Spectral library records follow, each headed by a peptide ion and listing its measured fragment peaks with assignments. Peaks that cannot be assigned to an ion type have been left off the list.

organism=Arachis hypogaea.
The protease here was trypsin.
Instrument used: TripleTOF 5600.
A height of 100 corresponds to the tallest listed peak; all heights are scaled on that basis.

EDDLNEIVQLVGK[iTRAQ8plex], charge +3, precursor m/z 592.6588
227.063 5 b2-H2O
228.133 16 LN internal
244.093 11 NE internal
342.091 9 b3-H2O
360.101 7 b3
451.314 51 y1
455.179 7 b4-H2O
508.339 100 y2
587.230 7 b5
607.400 39 y3
698.256 19 b6-H2O
716.284 13 b6
720.486 10 y4
829.355 9 b7
848.554 6 y5
910.420 5 b8-H2O
928.429 6 b8
1056.481 10 b9
Est. probability: 0.99